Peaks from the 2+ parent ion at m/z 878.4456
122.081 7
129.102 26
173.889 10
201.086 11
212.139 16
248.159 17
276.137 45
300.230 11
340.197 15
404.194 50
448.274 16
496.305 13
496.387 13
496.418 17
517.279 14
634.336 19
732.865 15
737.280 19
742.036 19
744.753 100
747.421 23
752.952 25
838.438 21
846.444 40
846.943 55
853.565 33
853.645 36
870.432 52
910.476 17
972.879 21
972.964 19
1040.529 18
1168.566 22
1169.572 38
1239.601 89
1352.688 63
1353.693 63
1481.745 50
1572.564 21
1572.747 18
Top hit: M(+15.99)KQIAEEYLGETVTK (secure)
Calculated mass: 1754.8761 Da | Mass error: +0.3 ppm | Explained intensity: 50% | Cleavages seen: 9 of 14 | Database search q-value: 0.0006 | Neutral mass: 1754.877 Da | Residues whose order the peaks leave open: M1-K2, G10-E11, T12-V13, T14-K15
Fragment annotation:
1239.601 → y11
1353.693 → y12 M+1
1352.688 → y12
846.943 → precursor-CH4SO++ M+1
404.194 → b3
276.137 → b2
846.444 → precursor-CH4SO++
129.102 → y1-H2O
747.421 → y7
1168.566 → y10
634.336 → y6
248.159 → y2
910.476 → y8
448.274 → y4
212.139 → b2-CH4SO
340.197 → b3-CH4SO
517.279 → b4

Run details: Source species: Spironucleus salmonicida. enzyme=trypsin. Instrument: Orbitrap Fusion Lumos.